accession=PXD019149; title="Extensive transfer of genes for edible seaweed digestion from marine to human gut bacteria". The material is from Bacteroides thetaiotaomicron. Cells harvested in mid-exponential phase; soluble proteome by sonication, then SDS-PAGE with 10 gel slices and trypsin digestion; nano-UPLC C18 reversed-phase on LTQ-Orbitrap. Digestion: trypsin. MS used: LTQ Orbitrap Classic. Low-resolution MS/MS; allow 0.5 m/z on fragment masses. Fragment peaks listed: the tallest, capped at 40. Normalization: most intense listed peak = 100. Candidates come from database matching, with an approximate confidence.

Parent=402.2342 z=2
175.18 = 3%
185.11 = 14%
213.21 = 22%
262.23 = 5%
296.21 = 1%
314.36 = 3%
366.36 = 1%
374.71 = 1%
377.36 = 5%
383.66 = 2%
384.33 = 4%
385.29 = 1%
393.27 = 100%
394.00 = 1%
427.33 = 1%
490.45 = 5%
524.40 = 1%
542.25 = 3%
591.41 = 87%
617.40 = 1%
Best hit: LVTLDSR
Confidence: confident
Mods: none; Formula: C34H62N10O12; Calculated monoisotopic mass: 802.4549 Da; Bonds covered: 5 of 6; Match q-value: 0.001; Neutral mass: 802.454 Da
Identified fragments: 175.18 is y1; 185.11 is a2; 213.21 is b2; 262.23 is y2; 314.36 is b3; 377.36 is y3; 393.27 is parent-H2O 2+; 427.33 is b4; 490.45 is y4; 524.40 is b5-H2O; 542.25 is b5; 591.41 is y5